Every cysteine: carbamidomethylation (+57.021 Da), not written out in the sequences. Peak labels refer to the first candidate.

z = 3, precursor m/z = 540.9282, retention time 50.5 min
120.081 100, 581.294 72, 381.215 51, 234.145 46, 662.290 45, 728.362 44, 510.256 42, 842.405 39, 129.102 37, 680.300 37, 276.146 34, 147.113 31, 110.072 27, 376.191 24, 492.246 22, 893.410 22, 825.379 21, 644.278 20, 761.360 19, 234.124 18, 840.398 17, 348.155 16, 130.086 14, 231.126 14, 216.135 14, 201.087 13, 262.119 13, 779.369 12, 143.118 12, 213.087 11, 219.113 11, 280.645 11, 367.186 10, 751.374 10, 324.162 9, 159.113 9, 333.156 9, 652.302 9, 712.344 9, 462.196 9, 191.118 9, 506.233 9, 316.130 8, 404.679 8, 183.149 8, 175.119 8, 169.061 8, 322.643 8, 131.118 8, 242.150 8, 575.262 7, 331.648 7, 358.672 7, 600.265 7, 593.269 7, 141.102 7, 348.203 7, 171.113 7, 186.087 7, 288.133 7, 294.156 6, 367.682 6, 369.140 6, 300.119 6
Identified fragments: {"147.113": "y1 +K", "234.145": "y2 +S", "381.215": "y3 +F", "510.256": "y4 +E", "581.294": "y5 +A", "728.362": "y6 +F", "842.405": "y7 +N", "294.156": "b2 +(+27.99)-KH", "506.233": "b4 +PD", "593.269": "b5 +S", "680.300": "b6 +S", "779.369": "b7 +V", "893.410": "b8 +N", "130.086": "y1-NH3", "216.135": "y2-H2O", "492.246": "y4-H2O", "825.379": "y7-NH3", "276.146": "b2-H2O", "575.262": "b5-H2O", "288.133": "b5-H2O(2+)", "662.290": "b6-H2O", "331.648": "b6-H2O(2+)", "761.360": "b7-H2O", "129.102": "a1", "652.302": "a6", "751.374": "a7", "191.118": "int(FA-CO)", "201.087": "int(AE)", "213.087": "int(PD)", "219.113": "int(FA)", "234.124": "int(NF-CO)", "262.119": "int(NF)", "300.119": "int(PDS)", "333.156": "int(NFA)", "348.155": "int(FAE)", "462.196": "int(NFAE)", "600.265": "int(PDSSVN)", "110.072": "Imm-H", "120.081": "Imm-F"}
Plausible peptides:
#1 (+27.99)-KHPDSSVNFAEFSK (likely)
#2 K(+27.99)HPDSSVNFAEFSK (unlikely)
Observed mass: 1619.763 Da

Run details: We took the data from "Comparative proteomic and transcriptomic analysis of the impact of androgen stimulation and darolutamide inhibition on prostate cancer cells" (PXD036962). Organism(s): Homo sapiens. Experimental condition: strain: VCaP; material: prostate cancer cell line. Proteolysis was carried out with trypsin. Precursors were fragmented using HCD; instrument: Q Exactive Plus.